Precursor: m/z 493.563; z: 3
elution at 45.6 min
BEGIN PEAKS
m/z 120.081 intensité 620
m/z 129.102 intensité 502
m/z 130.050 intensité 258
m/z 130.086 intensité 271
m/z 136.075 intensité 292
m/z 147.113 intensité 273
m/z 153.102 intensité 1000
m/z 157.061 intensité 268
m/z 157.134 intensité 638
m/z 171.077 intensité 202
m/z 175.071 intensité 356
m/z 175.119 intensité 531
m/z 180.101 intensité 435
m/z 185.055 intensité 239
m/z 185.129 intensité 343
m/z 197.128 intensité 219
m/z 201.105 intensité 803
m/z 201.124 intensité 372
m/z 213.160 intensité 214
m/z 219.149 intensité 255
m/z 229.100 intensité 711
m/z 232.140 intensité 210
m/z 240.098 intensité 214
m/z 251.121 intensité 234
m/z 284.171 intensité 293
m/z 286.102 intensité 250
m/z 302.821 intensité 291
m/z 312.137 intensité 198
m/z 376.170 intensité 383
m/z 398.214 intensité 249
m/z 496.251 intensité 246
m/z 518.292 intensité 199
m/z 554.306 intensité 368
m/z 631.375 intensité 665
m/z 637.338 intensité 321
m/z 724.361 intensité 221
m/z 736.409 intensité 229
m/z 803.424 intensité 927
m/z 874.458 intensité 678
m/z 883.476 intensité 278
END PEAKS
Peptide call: DSTPMFVM[Oxidation]GVNHK
Probability: 55%
Not ruled out: DSTPM[Oxidation]FVMGVNHK (confidence 30%)
The peaks do not settle the modification site.
Source protein: Glyceraldehyde-3-phosphate dehydrogenase (gapA, B4EXT7)
Location: 125-137
Organism: Proteus mirabilis
Marked peaks (top candidate): {"y1+": 147.113, "y2+": 284.171, "y3+": 398.214, "y5+": 554.306, "y1-H2O+": 129.102, "y1-NH3+": 130.086, "y6-CH4SO+": 637.338, "y7-CH4SO+": 736.409, "y8-CH4SO+": 883.476, "b2-H2O+": 185.055, "b3-H2O+": 286.102, "a2+": 175.071, "imm. F": 120.081}
Probable second peptide in the scan: LAGDLETLR [z=2] - y1+ 175.119, b2+ 185.129, y4+ 518.292, y5+ 631.375, y7+ 803.424, y8+ 874.458

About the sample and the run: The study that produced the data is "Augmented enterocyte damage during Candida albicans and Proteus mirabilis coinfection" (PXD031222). Organisms in this study: Candida albicans and Proteus mirabilis HI4320. The study asks why coinfection of enterocytes with Candida albicans and Proteus mirabilis causes more host cell damage than either microbe alone. For proteomics, P. mirabilis was grown in plain cell culture medium (KBM) or in Candida-conditioned KBM (CCM) for 5 h. Bacterial pellets (proteome) and supernatants (secretome) were analysed to compare hemolysin HpmA abundance. Enzymatic digestion was performed using trypsin. Acquisition was done on Q Exactive HF.